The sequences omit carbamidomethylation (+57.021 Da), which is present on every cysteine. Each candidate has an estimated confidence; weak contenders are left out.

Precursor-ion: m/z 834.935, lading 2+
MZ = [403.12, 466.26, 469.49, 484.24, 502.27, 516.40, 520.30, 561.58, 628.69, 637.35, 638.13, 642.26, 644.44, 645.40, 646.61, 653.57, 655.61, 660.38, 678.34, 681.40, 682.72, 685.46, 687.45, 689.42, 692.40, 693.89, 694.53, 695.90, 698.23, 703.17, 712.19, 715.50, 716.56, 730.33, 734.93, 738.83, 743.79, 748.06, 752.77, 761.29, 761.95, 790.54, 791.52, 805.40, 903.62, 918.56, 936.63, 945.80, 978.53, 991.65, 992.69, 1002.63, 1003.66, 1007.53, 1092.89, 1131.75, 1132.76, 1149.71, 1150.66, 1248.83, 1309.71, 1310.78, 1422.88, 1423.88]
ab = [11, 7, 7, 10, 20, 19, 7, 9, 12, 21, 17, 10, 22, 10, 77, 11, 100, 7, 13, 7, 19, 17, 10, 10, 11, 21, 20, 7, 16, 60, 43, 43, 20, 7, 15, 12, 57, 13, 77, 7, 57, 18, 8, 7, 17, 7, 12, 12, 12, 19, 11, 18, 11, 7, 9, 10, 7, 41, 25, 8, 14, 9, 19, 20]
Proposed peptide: STMTVGTYLAQRLVE (firm, 99%)
Mods: none
Formula: C72H121N19O24S
Theoretical neutral mass: 1667.8553 Da
Bond coverage: 8 of 14
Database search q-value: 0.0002
Source protein: Probable pyruvate decarboxylase Pdc101 (pdc101, Q92345)
Position in protein: 7-21
Taxon: Schizosaccharomyces pombe
Precursor neutral mass: 1667.855 Da
Order not fixed by the main ion series: S1-T4, G6-T7, Y8-L9, V14-E15
Ion assignments: [(655.61, "b12^2+"), (715.50, "y6"), (712.19, "b13^2+"), (1149.71, "y10"), (1150.66, "y10 M+1"), (644.44, "y5"), (716.56, "y6 M+1"), (502.27, "b5-H2O"), (1423.88, "b13 M+1"), (991.65, "y8"), (1422.88, "b13"), (516.40, "y4"), (1309.71, "b12"), (678.34, "b7"), (992.69, "y8 M+1"), (645.40, "y5 M+1"), (1310.78, "b12 M+1"), (1248.83, "y11"), (1007.53, "b10-H2O"), (520.30, "b5"), (660.38, "b7-H2O")]

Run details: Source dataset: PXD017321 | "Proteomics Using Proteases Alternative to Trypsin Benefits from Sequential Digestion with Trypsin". The sample was prepared from Schizosaccharomyces pombe OY26. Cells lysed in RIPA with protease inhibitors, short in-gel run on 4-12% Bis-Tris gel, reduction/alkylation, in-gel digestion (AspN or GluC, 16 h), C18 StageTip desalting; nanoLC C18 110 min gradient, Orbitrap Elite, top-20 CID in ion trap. Experimental condition: strain: oy26; material: whole cell lysate; extract: in-gel digest with GluC. Enzyme: Glu-C. The mass spectrometer used was LTQ Orbitrap Elite, with CID as the fragmentation method. The fragment scans are low resolution (about ±0.5 m/z).